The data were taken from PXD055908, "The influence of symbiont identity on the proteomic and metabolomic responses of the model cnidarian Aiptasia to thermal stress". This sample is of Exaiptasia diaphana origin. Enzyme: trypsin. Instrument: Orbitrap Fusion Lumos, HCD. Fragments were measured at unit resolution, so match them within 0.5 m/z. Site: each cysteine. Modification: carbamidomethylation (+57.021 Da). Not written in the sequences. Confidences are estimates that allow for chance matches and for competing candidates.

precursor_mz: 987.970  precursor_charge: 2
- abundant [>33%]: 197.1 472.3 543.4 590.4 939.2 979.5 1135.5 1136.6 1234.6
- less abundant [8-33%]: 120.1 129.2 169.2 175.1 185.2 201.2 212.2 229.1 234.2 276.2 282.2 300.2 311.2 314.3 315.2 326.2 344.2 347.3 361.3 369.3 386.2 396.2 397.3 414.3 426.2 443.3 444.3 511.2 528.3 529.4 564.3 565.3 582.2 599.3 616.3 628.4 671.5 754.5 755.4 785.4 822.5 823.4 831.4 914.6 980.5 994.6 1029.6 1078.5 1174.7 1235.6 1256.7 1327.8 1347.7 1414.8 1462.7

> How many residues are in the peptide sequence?
Peptide length = 19 residues.

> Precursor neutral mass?
1973.925 Da = 2 × (m/z − 1.00728).

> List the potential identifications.
LAEAGADIVGVNCDFGPNR - 99%

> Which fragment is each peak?
175.1,y(1)
386.2,y(3)
443.3,y(4)
590.4,y(5)
1078.5,y(9)
1135.5,y(10)
1234.6,y(11)
1347.7,y(12)
1462.7,y(13)
831.4,y(16)++
185.2,b(2)
314.3,b(3)
628.4,b(7)
369.3,y(3)-NH3
426.2,y(4)-NH3
822.5,b(9)-H2O
414.3,a(5)
120.1,immonium F
1136.6,y(10) M+1
1235.6,y(11) M+1

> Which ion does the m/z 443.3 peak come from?
The peak at m/z 443.3 is assigned to y(4), which represents the last 4 residues (GPNR), charge 1+.

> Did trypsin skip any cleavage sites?
No site was missed.

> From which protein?
Hcy-binding domain-containing protein (A0A913X6Z3), residues 200 to 218.